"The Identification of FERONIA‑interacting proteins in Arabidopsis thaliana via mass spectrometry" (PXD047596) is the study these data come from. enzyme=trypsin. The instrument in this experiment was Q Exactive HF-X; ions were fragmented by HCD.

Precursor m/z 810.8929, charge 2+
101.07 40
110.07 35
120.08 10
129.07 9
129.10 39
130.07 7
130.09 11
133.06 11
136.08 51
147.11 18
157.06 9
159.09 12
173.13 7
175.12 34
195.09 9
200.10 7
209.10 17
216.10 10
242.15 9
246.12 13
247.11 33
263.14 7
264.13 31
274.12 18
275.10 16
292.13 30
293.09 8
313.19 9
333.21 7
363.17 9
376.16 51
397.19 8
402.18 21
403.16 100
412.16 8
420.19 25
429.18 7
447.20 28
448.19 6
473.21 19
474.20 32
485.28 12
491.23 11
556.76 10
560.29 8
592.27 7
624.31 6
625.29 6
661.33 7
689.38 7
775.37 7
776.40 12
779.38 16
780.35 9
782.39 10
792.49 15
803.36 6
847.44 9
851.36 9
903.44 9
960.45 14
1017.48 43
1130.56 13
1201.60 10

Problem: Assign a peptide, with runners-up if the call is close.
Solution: QYQALGGGANTIAHGY
How sure: 99%

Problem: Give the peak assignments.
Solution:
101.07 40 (a1+)
110.07 35 (imm(H))
120.08 10 (unassigned)
129.07 9 (internal GA)
129.10 39 (unassigned)
130.07 7 (unassigned)
130.09 11 (unassigned)
133.06 11 (unassigned)
136.08 51 (imm(Y))
147.11 18 (unassigned)
157.06 9 (unassigned)
159.09 12 (unassigned)
173.13 7 (unassigned)
175.12 34 (unassigned)
195.09 9 (internal HG)
200.10 7 (internal QA)
209.10 17 (internal AH)
216.10 10 (internal NT)
242.15 9 (internal ALG)
246.12 13 (unassigned)
247.11 33 (unassigned)
263.14 7 (unassigned)
264.13 31 (a2+)
274.12 18 (b2-H2O+)
275.10 16 (b2-NH3+)
292.13 30 (b2+)
293.09 8 (unassigned)
313.19 9 (internal QAL)
333.21 7 (unassigned)
363.17 9 (internal YQA)
376.16 51 (y3+)
397.19 8 (unassigned)
402.18 21 (b3-H2O+)
403.16 100 (b3-NH3+)
412.16 8 (unassigned)
420.19 25 (b3+)
429.18 7 (unassigned)
447.20 28 (y4+)
448.19 6 (unassigned)
473.21 19 (b4-H2O+)
474.20 32 (b4-NH3+)
485.28 12 (unassigned)
491.23 11 (b4+)
556.76 10 (unassigned)
560.29 8 (y5+)
592.27 7 (unassigned)
624.31 6 (unassigned)
625.29 6 (unassigned)
661.33 7 (b6+)
689.38 7 (unassigned)
775.37 7 (b8+)
776.40 12 (unassigned)
779.38 16 (unassigned)
780.35 9 (unassigned)
782.39 10 (unassigned)
792.49 15 (unassigned)
803.36 6 (unassigned)
847.44 9 (unassigned)
851.36 9 (unassigned)
903.44 9 (y9+)
960.45 14 (b10+)
1017.48 43 (y11+)
1130.56 13 (y12+)
1201.60 10 (y13+)

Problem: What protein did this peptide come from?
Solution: Aquaporin PIP1-2 (PIP1-2, Q06611), residues 157 to 172 (shared; other genes: 2).

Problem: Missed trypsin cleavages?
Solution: No, none.

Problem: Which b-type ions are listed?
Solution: b2, b3, b4, b6, b8 and b10.